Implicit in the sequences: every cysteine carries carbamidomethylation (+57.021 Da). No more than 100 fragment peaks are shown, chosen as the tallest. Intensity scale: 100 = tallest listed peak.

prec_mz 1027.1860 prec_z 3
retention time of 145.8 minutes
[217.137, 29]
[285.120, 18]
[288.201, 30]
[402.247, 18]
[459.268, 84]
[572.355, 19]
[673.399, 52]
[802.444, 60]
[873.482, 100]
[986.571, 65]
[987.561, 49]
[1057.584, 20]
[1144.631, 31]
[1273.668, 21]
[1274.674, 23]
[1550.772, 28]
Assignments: 288.201 [y2], 402.247 [y3], 459.268 [y4], 572.355 [y5], 673.399 [y6], 802.444 [y7], 873.482 [y8], 986.571 [y9], 1144.631 [y11], 1273.668 [y12], 217.137 [a2], 1274.674 [y12 13C]
Call: MIDQLVRDYTNSIADAESAIAETIGNLR
Confidence in the match: 90%
Other possibilities: none
Monoisotopic mass: 3078.5292 Da | Precursor error: +2.3 ppm | Share of listed intensity explained: 82% | Bonds covered: 10 of 27 | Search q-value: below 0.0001 | Precursor neutral mass: 3078.536 Da

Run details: Sample from Microbacterium sp. Sample conditions: strain: HG3. Cleaved with trypsin. Note that the instrument was Q Exactive HF.